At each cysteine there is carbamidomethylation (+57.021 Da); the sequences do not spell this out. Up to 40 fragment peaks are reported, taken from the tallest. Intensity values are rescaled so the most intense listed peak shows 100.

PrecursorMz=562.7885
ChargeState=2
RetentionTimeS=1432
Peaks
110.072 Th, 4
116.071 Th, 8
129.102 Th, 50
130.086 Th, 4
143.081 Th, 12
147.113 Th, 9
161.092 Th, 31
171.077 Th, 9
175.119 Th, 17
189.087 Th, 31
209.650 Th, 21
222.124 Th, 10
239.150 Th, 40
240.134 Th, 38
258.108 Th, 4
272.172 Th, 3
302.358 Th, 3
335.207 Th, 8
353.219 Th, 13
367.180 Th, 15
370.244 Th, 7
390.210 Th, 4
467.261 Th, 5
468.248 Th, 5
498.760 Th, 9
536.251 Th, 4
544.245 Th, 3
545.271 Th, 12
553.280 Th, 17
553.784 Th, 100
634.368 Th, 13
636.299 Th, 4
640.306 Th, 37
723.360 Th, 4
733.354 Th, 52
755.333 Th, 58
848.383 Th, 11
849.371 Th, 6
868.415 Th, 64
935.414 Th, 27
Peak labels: y1 = 175.119, y3 = 390.210, y5 = 640.306, y6 = 755.333, y7 = 868.415, y8++ = 498.760, b3 = 370.244, y4-NH3 = 536.251, b2-H2O = 239.150, b2-NH3 = 240.134, b3-NH3 = 353.219, b4-H2O = 467.261, b4-NH3 = 468.248, p-H2O++ = 553.784
Proposed sequence: QKIDSYNTR - 99%
PTMs: none
Formula: C47H77N15O17
Calculated mass: 1123.5622 Da
Error: +0.2 ppm
Explained intensity: 52%
Bonds covered: 6 of 8
From protein: Ras association domain-containing protein 5 (RASSF5, Q8WWW0)
Location: 213-221

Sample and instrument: This one is from Homo sapiens. Recorded for this sample: material: cultured breast cancer cells. enzyme=trypsin. Fragmentation type: HCD.